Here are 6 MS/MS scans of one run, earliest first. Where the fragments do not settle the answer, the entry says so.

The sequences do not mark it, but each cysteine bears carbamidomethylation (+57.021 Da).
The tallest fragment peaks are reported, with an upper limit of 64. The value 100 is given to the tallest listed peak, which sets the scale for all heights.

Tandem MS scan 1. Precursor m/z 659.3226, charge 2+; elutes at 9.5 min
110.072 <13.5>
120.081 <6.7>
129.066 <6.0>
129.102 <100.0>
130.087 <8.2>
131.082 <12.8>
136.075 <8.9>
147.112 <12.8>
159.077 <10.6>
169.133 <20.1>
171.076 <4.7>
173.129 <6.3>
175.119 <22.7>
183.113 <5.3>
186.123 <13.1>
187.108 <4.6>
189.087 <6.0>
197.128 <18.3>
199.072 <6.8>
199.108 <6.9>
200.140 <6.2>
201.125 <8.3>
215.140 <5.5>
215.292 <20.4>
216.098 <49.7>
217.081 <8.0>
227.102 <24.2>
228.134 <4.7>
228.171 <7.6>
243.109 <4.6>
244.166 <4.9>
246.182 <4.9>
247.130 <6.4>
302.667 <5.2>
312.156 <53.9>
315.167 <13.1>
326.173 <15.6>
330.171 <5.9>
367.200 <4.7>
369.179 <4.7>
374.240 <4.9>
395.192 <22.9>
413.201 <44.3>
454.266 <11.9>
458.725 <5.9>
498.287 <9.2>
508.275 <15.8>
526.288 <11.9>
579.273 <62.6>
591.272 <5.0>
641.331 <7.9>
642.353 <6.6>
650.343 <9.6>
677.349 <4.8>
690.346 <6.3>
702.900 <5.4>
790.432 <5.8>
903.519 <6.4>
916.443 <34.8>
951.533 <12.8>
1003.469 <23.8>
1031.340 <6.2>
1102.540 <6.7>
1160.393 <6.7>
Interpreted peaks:
y1 +R: 175.119
y5: 591.272
y6 +V: 690.346
y8 +PE: 916.443
y8^2: 458.725
y9 +S: 1003.469
y10 +V: 1102.540
b2 +TN: 216.098
b3 +V: 315.167
b2-NH3: 199.072
Candidates, best first:
#1 TNVSPEVAES(fo)TR | 0.50
#2 TNVSPEVAEST(fo)R | 0.35
#3 another sequence or form | 0.15
From protein: Triosephosphate isomerase, cytosolic (LOC100842850, I1HC04); Location: 195-206

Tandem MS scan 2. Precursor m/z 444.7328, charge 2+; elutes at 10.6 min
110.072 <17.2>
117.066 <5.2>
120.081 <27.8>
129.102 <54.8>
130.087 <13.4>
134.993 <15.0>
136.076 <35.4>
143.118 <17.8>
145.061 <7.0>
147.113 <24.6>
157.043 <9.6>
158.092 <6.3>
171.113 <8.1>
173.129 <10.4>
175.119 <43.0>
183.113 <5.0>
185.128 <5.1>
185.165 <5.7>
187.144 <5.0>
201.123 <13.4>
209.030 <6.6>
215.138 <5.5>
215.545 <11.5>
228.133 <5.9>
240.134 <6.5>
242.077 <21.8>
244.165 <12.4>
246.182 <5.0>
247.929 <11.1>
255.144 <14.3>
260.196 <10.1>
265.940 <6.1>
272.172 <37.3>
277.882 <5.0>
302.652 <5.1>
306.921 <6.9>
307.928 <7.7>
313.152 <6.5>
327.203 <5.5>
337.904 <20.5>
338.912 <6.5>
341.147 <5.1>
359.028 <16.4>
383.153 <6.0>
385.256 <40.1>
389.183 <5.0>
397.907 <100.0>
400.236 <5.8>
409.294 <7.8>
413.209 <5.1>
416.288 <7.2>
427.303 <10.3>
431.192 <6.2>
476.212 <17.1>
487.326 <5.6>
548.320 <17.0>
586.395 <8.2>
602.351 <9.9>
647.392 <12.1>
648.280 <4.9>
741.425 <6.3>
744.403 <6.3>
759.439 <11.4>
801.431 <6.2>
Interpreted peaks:
y1 +R: 175.119
y2 +P: 272.172
y3 +I: 385.256
y4 +Y: 548.320
y5 +V: 647.392
y6 +D(-h2o): 744.403
y7 +G: 801.431
b2 +SG: 145.061
b3 +D(-h2o): 242.077
b4 +V: 341.147
y1-NH3: 158.092
y2-NH3: 255.144
a2: 117.066
a4: 313.152
Y immonium: 136.076
Candidates, best first:
#1 SGD(-h2o)VYIPR | 0.90
Mods: dehydration on D3; Error: +1.0 ppm; Explained intensity: 30%; Backbone bonds with an ion: 7 of 7; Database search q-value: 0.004; Order not fixed by the main ion series: none

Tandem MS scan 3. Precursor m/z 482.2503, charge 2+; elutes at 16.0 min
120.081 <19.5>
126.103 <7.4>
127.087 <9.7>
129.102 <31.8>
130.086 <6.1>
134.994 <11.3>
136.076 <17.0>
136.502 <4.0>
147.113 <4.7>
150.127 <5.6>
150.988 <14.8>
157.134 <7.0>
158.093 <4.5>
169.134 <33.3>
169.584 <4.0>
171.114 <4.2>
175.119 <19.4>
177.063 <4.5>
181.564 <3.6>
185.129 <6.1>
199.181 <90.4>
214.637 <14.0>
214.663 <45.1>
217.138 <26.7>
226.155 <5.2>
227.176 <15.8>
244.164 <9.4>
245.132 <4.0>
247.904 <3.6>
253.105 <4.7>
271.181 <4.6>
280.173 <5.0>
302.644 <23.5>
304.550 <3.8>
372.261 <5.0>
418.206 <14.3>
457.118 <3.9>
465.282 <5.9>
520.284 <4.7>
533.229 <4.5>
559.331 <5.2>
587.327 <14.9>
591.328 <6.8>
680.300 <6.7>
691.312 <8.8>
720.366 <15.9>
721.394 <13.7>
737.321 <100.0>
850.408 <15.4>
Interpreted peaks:
y1 +R: 175.119
y3 +NT(fo): 418.206
y4 +D: 533.229
y5 +F: 680.300
y6 +G: 737.321
y7 +I: 850.408
b2 +II: 227.176
y1-NH3: 158.093
a2: 199.181
internal-IG: 171.114
F immonium: 120.081
Candidates, best first:
#1 IIGFDNT(fo)R | 0.90
Mods: formylation on T7; Error: +4.0 ppm; Explained intensity: 42%; Backbone bonds with an ion: 6 of 7; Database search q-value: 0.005; Order not fixed by the main ion series: N6-T7

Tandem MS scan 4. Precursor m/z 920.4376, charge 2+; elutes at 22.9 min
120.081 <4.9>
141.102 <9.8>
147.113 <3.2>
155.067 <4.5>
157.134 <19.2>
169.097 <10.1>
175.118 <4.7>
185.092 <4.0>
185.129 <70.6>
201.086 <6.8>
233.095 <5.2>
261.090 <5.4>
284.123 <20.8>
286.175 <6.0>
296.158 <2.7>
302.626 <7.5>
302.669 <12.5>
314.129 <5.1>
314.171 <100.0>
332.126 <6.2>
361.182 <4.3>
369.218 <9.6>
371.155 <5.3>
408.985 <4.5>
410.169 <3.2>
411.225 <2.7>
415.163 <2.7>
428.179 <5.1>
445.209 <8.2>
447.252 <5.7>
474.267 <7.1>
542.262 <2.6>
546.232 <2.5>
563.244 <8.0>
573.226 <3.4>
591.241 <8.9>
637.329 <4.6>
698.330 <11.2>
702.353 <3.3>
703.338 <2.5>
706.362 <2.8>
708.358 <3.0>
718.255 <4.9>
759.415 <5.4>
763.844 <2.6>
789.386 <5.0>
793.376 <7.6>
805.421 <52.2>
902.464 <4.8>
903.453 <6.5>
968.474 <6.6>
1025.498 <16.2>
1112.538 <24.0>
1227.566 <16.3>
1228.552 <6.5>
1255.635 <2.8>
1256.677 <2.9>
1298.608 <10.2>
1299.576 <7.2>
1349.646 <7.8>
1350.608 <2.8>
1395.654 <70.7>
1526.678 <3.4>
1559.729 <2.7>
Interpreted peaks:
y1 +R: 175.118
y3 +AS(fo): 361.182
y4 +L: 474.267
y5 +Y: 637.329
y6 +A: 708.358
y7 +P: 805.421
y8 +Y: 968.474
y9 +G: 1025.498
y10 +S: 1112.538
y11 +D: 1227.566
y12 +A: 1298.608
y13 +P: 1395.654
y13^2: 698.330
y14 +M: 1526.678
y14^2: 763.844
b2 +LA: 185.129
b3 +E: 314.171
b4 +M: 445.209
b5 +P: 542.262
b3-H2O: 296.158
a2: 157.134
a3: 286.175
internal-PA-CO: 141.102
internal-PA: 169.097
internal-AE: 201.086
internal-EM-CO: 233.095
internal-EM: 261.090
internal-PAD: 284.123
internal-AEM: 332.126
internal-PADS: 371.155
internal-MPAD: 415.163
internal-PADSG: 428.179
internal-PADSGY: 591.241
Candidates, best first:
#1 LAEMPADSGYPAYLAS(fo)R | 0.90
Mods: formylation on S16; Error: +5.3 ppm; Explained intensity: 77%; Backbone bonds with an ion: 14 of 16; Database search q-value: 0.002; From protein: V-type proton ATPase catalytic subunit A (LOC100842214, I1GVU2); Location: 366-382; Order not fixed by the main ion series: L1-A2, A15-S16

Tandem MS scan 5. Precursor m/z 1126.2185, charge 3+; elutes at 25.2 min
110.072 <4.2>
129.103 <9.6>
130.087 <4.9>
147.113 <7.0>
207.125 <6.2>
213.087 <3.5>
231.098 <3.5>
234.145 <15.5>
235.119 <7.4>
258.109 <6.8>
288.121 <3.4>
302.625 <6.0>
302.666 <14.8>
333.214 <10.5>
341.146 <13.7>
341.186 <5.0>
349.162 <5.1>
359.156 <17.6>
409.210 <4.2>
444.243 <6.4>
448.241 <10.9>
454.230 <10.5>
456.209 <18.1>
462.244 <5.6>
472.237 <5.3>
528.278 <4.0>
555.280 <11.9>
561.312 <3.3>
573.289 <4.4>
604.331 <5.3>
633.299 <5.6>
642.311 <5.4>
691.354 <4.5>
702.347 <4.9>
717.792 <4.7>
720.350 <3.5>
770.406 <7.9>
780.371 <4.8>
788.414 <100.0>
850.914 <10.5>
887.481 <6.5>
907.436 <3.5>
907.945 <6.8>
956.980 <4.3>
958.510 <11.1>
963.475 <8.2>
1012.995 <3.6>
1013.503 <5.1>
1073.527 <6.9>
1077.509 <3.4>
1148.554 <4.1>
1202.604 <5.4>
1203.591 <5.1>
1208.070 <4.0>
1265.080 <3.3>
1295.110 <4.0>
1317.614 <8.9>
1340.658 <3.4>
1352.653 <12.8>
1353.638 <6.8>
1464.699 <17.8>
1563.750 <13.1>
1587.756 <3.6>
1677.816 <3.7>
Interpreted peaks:
y1 +K: 147.113
y2 +S: 234.145
y3 +V: 333.214
y4 +D: 448.241
y6 +GV: 604.331
y6^2: 302.666
y7 +S: 691.354
y8 +P: 788.414
y9 +V: 887.481
y9^2: 444.243
y10 +A: 958.510
y11 +D: 1073.527
y12 +E: 1202.604
y13 +D: 1317.614
y14 +F: 1464.699
y15 +V: 1563.750
y19^2: 1012.995
y24^2: 1265.080
b3 +AGE: 258.109
b4 +T: 359.156
b5 +I: 472.237
b6 +T: 573.289
b7 +F: 720.350
b9 +KN(deam): 963.475
b10 +N: 1077.509
b11 +A: 1148.554
b13 +GF: 1352.653
b16^2 +PHN: 850.914
b17^2 +I: 907.436
b18^2 +V: 956.980
b24^2: 1295.110
y1-H2O: 129.103
y1-NH3: 130.087
y8-H2O: 770.406
y11-H2O^2: 528.278
b4-H2O: 341.146
b5-H2O: 454.230
b6-H2O: 555.280
b7-H2O: 702.347
internal-PH-CO: 207.125
internal-ET-H2O: 213.087
internal-ET: 231.098
internal-PH: 235.119
internal-GET: 288.121
internal-PHN: 349.162
internal-PSGVD: 456.209
internal-PHNI: 462.244
internal-PHNIV: 561.312
H immonium: 110.072
b17^2 13C: 907.945
y19^2 13C: 1013.503
Candidates, best first:
#1 AGETITFKN(deam)NAGFPHNIVFDEDAVPSGVDVSK | 0.75
#2 AGETITFKNN(deam)AGFPHNIVFDEDAVPSGVDVSK | 0.25
From protein: Plastocyanin (LOC100827604, I1H252); Location: 82-113

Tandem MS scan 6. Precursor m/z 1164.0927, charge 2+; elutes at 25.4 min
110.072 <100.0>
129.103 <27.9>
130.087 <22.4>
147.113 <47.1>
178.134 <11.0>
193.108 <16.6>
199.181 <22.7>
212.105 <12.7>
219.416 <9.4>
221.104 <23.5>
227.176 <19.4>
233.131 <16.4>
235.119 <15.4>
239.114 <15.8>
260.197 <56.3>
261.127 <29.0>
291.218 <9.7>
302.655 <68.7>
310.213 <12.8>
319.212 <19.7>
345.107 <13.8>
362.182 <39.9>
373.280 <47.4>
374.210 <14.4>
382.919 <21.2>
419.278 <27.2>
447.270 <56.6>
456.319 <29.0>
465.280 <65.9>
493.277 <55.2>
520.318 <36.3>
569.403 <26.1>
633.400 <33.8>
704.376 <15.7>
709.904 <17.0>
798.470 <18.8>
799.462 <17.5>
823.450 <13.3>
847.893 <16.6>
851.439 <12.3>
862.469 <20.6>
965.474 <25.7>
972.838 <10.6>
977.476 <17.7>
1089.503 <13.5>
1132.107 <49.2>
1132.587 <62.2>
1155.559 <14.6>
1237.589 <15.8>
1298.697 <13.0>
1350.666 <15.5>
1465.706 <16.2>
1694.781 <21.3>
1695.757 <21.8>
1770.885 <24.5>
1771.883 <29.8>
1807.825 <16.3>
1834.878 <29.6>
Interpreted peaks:
y1 +K: 147.113
y2 +I: 260.197
y3 +L: 373.280
y4 +M(ox): 520.318
y5 +I: 633.400
y7 +ND: 862.469
y16: 1834.878
b2 +II: 227.176
b4 +T(fo)H: 493.277
b6 +PN: 704.376
b7 +F: 851.439
b8 +N: 965.474
b11 +GNT: 1237.589
b12 +L: 1350.666
b13 +D: 1465.706
b15 +ND: 1694.781
b15^2: 847.893
y1-H2O: 129.103
y1-NH3: 130.087
y4-CH4SO: 456.319
y5-CH4SO: 569.403
y7-CH4SO: 798.470
y12-CH4SO: 1298.697
y17-H2O^2: 977.476
a2: 199.181
a4: 465.280
a7: 823.450
p-NH3^2: 1155.559
internal-PN: 212.105
internal-IM(ox)-CO: 233.131
internal-HP: 235.119
internal-IM(ox): 261.127
internal-DND: 345.107
internal-IM(ox)L: 374.210
H immonium: 110.072
Candidates, best first:
#1 IIT(fo)HPNFNGNTLDNDIM(ox)LIK | 0.35
#2 IITHPNFNGNT(fo)LDNDIM(ox)LIK | 0.20
#3 another sequence or form | 0.45

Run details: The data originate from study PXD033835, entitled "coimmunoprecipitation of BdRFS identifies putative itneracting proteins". Derived from Brachypodium distachyon. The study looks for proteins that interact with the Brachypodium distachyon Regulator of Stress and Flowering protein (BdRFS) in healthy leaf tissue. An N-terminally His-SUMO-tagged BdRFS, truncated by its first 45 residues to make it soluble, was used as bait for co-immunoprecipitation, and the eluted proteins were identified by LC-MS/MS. Experimental condition: material: leaf; health: healthy; extract: co-immunoprecipitation eluate, in-gel trypsin digest. Cleavage enzyme: trypsin. Instrument and fragmentation method: Q Exactive HF, HCD.